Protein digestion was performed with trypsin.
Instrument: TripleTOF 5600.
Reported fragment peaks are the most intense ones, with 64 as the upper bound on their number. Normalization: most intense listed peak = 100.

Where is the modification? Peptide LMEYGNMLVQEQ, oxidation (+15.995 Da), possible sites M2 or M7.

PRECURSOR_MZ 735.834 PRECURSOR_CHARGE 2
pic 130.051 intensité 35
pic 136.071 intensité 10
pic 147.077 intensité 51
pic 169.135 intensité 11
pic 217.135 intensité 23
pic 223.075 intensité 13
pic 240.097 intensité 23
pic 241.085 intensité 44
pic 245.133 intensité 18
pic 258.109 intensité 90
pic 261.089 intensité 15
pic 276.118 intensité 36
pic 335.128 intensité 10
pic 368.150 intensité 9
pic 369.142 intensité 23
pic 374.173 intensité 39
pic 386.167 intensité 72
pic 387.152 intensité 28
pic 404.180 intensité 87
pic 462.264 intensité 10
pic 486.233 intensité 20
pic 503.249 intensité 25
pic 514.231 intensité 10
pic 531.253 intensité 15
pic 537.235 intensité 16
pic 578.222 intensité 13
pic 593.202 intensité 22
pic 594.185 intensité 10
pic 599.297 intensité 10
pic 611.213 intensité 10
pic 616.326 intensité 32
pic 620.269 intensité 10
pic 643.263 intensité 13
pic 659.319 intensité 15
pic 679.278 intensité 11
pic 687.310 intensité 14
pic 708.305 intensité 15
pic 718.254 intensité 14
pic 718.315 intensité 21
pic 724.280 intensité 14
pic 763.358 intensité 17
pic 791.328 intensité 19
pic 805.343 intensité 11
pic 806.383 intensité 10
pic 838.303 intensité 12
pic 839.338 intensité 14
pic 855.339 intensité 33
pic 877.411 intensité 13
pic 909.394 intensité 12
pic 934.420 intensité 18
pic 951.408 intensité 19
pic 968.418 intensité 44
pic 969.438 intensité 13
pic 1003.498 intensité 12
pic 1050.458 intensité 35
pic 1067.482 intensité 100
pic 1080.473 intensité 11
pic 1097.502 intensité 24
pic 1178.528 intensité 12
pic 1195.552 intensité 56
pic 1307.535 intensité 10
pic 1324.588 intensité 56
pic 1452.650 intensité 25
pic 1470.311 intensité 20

b2 at 245.133, b3 at 374.173 and y9 at 1097.502 will fit M7 but will not fit M2. The position is M7, as in LMEYGNM(ox)LVQEQ.

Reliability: firm, 99%
Annotation: 130.051 y1-NH3; 147.077 y1; 217.135 a2; 245.133 b2; 258.109 y2-H2O; 261.089 int(ME); 276.118 y2; 374.173 b3; 386.167 y3-H2O; 387.152 y3-NH3; 404.180 y3; 503.249 y4; 537.235 b4; 599.297 y5-NH3; 616.326 y5; 708.305 b6; 763.358 y6; 838.303 b7-NH3; 855.339 b7; 877.411 y7; 934.420 y8; 951.408 b8-NH3; 968.418 b8; 1003.498 b9-CH4SO; 1050.458 b9-NH3; 1067.482 b9; 1080.473 y9-NH3; 1097.502 y9; 1178.528 b10-NH3; 1195.552 b10; 1324.588 b11